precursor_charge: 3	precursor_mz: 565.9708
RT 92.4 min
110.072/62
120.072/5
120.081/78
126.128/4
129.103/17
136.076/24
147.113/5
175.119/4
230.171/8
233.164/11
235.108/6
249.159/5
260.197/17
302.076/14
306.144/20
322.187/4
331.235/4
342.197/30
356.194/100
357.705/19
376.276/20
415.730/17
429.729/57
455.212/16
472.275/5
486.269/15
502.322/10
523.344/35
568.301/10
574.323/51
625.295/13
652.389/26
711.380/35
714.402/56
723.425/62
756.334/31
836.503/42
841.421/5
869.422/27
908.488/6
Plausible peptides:
1. AHLTSDMLIPDIELK: 0.99
Bond coverage: 8 of 14
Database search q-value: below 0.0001
Neutral mass: 1694.891 Da
Fragment annotation: immonium H (110.072), y1-H2O (129.103), y1 (147.113), y2 (260.197), b3 (322.187), y6++ (357.705), PDIE internal (455.212), y4 (502.322), PDIEL internal (568.301), b6 (625.295), y6 (714.402), b7 (756.334), a8 (841.421), b8 (869.422)

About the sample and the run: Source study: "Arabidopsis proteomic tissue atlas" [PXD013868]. The analysed material came from Arabidopsis thaliana. Sample conditions: strain: Columbia-0; genotype: wild type. Proteins were cut into peptides with trypsin. Data were collected with HCD fragmentation on Q Exactive HF.